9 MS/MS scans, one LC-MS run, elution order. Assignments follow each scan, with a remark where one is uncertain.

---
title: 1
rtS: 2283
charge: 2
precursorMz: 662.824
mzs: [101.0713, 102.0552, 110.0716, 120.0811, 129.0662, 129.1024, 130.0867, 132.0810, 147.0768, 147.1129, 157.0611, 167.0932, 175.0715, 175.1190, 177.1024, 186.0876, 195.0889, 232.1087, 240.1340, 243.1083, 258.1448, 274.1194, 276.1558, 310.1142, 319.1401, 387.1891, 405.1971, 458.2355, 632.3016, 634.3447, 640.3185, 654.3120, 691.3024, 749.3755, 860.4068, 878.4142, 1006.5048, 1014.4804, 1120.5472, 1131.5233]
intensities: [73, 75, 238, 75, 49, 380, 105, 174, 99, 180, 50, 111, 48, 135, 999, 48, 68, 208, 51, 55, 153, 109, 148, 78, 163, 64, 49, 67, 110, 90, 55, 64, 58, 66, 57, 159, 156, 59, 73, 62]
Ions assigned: {"177.10": "a(1)", "129.10": "y(1)-H2O", "147.11": "y(1)", "319.14": "b(2)", "878.41": "y(7)", "1006.50": "y(8)", "258.14": "y(2)-H2O", "276.16": "y(2)", "130.09": "y(1)-NH3", "634.34": "y(5)", "120.08": "Imm-F", "102.06": "Imm-E", "1120.55": "y(9)", "749.38": "y(6)", "387.19": "y(3)-H2O", "654.31": "prec-NH3 2+", "691.30": "b(5)", "860.41": "y(7)-H2O", "405.20": "y(3)"}
Leading candidate: [Carbamidomethyl]-FNKEDTKEEK, 0.85 / none of these, 0.15
Share of listed intensity explained: 62%; Cleavages seen: 8 of 9; Measured neutral mass: 1323.633 Da

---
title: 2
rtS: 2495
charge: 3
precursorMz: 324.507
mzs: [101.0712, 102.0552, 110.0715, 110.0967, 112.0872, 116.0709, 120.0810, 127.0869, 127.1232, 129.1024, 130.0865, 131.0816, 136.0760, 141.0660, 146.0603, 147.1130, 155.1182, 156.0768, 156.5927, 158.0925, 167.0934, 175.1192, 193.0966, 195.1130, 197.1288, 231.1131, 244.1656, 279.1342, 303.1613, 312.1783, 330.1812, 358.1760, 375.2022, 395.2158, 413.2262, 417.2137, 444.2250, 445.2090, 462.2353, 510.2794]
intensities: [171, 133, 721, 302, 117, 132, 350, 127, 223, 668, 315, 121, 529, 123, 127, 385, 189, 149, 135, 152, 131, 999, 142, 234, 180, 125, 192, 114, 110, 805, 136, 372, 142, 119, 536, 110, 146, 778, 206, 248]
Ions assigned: {"175.12": "y(1)", "312.18": "y(2)", "445.21": "b(4)-NH3", "110.07": "Imm-H", "413.23": "y(3)", "136.08": "Imm-Y", "358.18": "b(3)-NH3", "510.28": "y(4)", "195.11": "b(2)-NH3", "127.12": "a(1)", "462.24": "b(4)", "155.12": "b(1)", "158.09": "y(1)-NH3", "444.23": "b(4)-H2O", "375.20": "b(3)", "156.59": "y(2) 2+", "395.22": "y(3)-H2O", "112.09": "Imm-R-NH3"}
Leading candidate: [Delta:H(2)C(2)]-KGYSPTHR, 0.70 / none of these, 0.30
Measured neutral mass: 970.499 Da

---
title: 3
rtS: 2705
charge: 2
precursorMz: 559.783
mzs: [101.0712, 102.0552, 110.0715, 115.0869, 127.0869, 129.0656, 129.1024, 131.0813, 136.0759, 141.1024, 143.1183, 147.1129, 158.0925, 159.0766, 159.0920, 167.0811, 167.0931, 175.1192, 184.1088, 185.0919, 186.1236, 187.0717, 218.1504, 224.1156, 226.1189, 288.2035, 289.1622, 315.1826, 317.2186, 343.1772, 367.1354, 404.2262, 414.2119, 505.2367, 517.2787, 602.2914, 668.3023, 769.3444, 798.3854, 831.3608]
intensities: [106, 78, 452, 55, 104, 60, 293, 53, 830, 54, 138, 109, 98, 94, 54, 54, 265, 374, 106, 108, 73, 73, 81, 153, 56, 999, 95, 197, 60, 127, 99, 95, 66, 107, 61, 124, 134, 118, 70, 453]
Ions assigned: none
Leading candidate: no peptide assigned
Measured neutral mass: 1117.551 Da

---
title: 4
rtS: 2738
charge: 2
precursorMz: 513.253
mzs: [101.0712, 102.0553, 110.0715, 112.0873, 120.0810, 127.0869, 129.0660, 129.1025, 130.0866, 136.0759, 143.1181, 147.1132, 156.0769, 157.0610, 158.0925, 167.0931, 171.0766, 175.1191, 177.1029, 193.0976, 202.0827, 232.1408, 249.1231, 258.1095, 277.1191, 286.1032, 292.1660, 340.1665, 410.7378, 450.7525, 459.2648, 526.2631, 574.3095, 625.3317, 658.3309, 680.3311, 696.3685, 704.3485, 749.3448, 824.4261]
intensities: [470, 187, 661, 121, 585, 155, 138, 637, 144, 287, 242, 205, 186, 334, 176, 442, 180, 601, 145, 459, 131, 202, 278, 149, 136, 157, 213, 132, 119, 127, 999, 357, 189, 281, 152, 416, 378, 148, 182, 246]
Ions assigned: {"175.12": "y(1)", "101.07": "Imm-Q", "696.37": "y(6)", "526.26": "y(4)", "136.08": "Imm-Y", "625.33": "y(5)", "824.43": "y(7)", "158.09": "y(1)-NH3", "202.08": "b(2)", "112.09": "Imm-R-NH3"}
Leading candidate: [Carbamidomethyl]-GSQAVSYTR, 0.60 / none of these, 0.40
Measured neutral mass: 1024.491 Da

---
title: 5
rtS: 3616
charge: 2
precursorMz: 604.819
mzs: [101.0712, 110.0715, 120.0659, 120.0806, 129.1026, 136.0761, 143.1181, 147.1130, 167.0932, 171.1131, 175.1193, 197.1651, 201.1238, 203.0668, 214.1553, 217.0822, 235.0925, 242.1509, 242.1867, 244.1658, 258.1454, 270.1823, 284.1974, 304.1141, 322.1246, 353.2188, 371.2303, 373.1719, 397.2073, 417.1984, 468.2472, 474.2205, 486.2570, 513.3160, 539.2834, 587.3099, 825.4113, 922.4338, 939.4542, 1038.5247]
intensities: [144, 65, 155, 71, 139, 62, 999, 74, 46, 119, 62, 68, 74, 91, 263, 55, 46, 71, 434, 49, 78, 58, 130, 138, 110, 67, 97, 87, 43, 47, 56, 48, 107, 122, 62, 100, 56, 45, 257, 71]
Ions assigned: {"143.12": "a(1)", "242.19": "a(2)", "939.45": "y(9)", "101.07": "Imm-Q", "129.10": "y(1)-H2O", "171.11": "b(1)", "147.11": "y(1)", "120.08": "Imm-F", "1038.52": "y(10)", "539.28": "y(5)", "270.18": "b(2)", "825.41": "y(8)", "922.43": "y(9)-NH3"}
Leading candidate: [Carbamidomethyl]-IVNSAQTGSFK, 0.85 / none of these, 0.15
Share of listed intensity explained: 52%; Cleavages seen: 5 of 10; Measured neutral mass: 1207.623 Da

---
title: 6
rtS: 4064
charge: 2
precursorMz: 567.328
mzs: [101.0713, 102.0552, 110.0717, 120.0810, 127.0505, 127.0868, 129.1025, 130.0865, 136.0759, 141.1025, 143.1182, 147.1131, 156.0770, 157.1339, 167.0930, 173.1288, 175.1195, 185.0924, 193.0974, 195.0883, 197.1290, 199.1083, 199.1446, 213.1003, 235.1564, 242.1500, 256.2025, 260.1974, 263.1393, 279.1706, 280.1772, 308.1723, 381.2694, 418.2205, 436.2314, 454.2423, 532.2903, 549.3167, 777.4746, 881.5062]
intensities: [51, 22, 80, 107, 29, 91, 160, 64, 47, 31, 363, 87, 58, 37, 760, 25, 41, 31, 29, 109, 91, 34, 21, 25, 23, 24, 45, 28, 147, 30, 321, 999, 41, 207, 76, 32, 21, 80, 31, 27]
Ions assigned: {"110.07": "Imm-H", "175.12": "y(1)", "199.11": "b(2)", "777.47": "y(6)", "242.15": "a(3)"}
Leading candidate: TPASPVVH[Carbamidomethyl]IR, 0.20 / KRSEFGAPIK via the M+1 peak, 0.05 / none of these, 0.75
More than one peptide fits the precursor and some of the fragments.
Measured neutral mass: 1132.641 Da

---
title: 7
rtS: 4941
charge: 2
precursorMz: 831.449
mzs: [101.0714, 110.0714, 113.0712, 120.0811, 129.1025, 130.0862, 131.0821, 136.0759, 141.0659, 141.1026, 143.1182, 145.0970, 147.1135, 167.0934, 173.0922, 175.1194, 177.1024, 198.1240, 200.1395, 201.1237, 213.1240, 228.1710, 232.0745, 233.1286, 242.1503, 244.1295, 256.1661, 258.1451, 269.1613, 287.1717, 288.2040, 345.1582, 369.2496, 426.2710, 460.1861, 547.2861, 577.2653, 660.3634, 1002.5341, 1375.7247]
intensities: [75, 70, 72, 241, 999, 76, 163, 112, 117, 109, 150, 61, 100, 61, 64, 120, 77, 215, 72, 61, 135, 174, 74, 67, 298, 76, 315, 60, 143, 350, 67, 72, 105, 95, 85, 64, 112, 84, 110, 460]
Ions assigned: {"129.10": "y(1)-H2O", "1375.72": "y(13)", "287.17": "b(2)", "131.08": "a(1)", "269.16": "b(2)-H2O", "136.08": "Imm-Y", "1002.53": "b(8)", "147.11": "y(1)", "660.36": "b(5)", "130.09": "y(1)-NH3", "101.07": "Imm-Q", "547.29": "b(4)"}
Leading candidate: [Carbamidomethyl]-TKPYIQVDIGGGQTK, 0.40 / none of these, 0.60
Measured neutral mass: 1660.883 Da

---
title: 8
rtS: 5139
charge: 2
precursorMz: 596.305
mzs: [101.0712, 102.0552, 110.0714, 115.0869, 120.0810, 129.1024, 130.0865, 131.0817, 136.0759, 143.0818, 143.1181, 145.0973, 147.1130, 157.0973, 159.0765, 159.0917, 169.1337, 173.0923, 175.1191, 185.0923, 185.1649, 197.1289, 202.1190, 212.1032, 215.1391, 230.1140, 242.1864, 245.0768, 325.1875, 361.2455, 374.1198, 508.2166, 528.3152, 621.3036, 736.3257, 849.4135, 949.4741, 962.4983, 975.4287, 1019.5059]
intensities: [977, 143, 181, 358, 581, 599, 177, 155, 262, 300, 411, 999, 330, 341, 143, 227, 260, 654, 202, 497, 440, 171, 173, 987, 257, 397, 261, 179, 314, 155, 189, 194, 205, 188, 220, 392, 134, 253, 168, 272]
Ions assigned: {"212.10": "b(2)-H2O", "101.07": "a(1)", "129.10": "y(1)-H2O", "230.11": "b(2)", "849.41": "y(7)", "147.11": "y(1)", "325.19": "b(3)-H2O", "962.50": "y(8)", "736.33": "y(6)", "508.22": "y(4)", "621.30": "y(5)", "130.09": "y(1)-NH3", "202.12": "a(2)"}
Leading candidate: [Carbamidomethyl]-ATILDLSC[Carbamidomethyl]NK, 0.65 / none of these, 0.35
Measured neutral mass: 1190.595 Da

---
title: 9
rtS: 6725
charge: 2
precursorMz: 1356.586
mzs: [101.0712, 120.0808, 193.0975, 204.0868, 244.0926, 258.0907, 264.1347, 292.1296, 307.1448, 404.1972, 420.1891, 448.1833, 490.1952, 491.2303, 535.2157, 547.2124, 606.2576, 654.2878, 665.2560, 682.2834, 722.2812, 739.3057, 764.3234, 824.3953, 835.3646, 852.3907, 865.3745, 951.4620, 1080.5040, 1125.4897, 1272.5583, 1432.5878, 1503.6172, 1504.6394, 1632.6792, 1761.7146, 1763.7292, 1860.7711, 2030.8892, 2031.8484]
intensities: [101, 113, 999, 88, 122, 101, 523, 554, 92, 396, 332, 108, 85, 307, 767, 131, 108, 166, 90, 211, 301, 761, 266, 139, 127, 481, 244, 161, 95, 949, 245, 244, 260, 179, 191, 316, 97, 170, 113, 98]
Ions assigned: {"193.10": "a(1)", "1125.49": "y(10)", "535.22": "b(4)", "739.31": "b(6)", "292.13": "b(2)", "264.13": "a(2)", "852.39": "b(7)", "404.20": "y(3)", "420.19": "b(3)", "1761.71": "y(15)", "491.23": "y(4)", "722.28": "b(6)-NH3", "764.32": "y(7)", "1503.62": "y(13)", "1272.56": "y(11)", "865.37": "y(8)", "1432.59": "y(12)", "682.28": "b(5)", "1632.68": "y(14)", "1860.77": "y(16)", "654.29": "a(5)", "951.46": "b(8)", "824.40": "a(7)", "835.36": "b(7)-NH3", "244.09": "internal QD", "120.08": "Imm-F", "2030.89": "y(18)", "606.26": "y(5)", "448.18": "internal QDFG", "101.07": "Imm-Q", "258.09": "internal PC[Carbamidomethyl]", "1080.50": "b(9)", "307.14": "y(2)", "665.26": "b(5)-NH3"}
Leading candidate: [Carbamidomethyl]-YAQDFGLVEEAC[Carbamidomethyl]FPYTGTDSPC[Carbamidomethyl]K, 0.75 / none of these, 0.25
Measured neutral mass: 2711.157 Da

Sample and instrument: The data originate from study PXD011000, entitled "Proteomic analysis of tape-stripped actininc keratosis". The sample derives from Homo sapiens. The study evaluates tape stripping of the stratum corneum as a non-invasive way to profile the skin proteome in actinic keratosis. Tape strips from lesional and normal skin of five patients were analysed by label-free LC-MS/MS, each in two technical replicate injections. Tape-stripped stratum corneum; RapiGest extraction with sonication and heating, TCEP reduction, iodoacetamide alkylation, trypsin digestion, Oasis HLB desalting; label-free LC-MS/MS on Q Exactive. Recorded for this sample: material: skin stratum corneum (tape strip); clinical group: actinic keratosis lesion. Protein cleavage by trypsin. Fragmentation was carried out by HCD, with Q Exactive as the instrument.